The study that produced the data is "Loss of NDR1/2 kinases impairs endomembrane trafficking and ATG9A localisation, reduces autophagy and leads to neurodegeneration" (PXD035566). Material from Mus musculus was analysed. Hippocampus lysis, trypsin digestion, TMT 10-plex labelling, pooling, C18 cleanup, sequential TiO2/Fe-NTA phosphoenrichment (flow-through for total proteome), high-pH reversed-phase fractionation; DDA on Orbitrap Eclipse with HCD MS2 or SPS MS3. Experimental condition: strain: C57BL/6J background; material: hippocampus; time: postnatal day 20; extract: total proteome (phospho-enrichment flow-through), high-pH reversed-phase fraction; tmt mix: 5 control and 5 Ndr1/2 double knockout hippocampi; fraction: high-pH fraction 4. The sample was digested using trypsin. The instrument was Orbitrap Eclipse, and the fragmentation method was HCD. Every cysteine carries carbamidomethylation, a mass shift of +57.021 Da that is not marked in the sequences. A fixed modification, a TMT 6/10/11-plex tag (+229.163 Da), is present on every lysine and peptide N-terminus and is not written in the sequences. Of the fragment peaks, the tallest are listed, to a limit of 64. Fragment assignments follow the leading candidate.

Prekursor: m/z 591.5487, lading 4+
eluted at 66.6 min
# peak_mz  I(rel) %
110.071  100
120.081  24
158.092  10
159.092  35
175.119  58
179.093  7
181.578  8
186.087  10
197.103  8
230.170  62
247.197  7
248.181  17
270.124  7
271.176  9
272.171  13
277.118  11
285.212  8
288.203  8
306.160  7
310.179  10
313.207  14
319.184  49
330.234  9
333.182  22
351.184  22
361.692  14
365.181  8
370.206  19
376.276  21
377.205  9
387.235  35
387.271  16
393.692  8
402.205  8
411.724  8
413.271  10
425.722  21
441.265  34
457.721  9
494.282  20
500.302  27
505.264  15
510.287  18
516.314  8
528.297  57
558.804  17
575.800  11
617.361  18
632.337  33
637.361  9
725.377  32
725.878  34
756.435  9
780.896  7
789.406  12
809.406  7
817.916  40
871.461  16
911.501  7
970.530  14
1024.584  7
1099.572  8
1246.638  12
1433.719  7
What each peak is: 175.119 = y1+ +R, 288.203 = y2+ +I, 387.271 = y3+ +V, 516.314 = y4+ +E, 617.361 = y5+ +T, 387.235 = y6++ +R, 494.282 = y8++ +VD, 558.804 = y9++ +E, 632.337 = y10++ +F, 725.377 = y11++ +W, 789.406 = y12++ +Q, 817.916 = y13++ +G, 377.205 = b1+ +M(ox), 505.264 = b2+ +Q, 365.181 = b4++ +SH, 393.692 = b5++ +G, 457.721 = b6++ +Q, 158.092 = y1-NH3+, 271.176 = y2-NH3+, 756.435 = y6-NH3+, 871.461 = y7-NH3+, 970.530 = y8-NH3+, 1099.572 = y9-NH3+, 1246.638 = y10-NH3+, 780.896 = y12-NH3++, 809.406 = y13-NH3++, 441.265 = b2-CH4SO+, 528.297 = b3-CH4SO+, 186.087 = GQ internal, 277.118 = FE internal, 110.071 = immonium H, 120.081 = immonium F, 159.092 = immonium W, 230.170 = cleaved tag, 725.878 = y11++ isotope
Rank 1: M(ox)QSHGQWFEVDRTEVIR
Confidence: 99%
Other possibilities: none
Modified residues: oxidation on M1
Chemical formula: C100[13C]4H160N29[15N]O31S
Explained intensity: 67%
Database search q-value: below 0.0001
Protein's organism: Mus musculus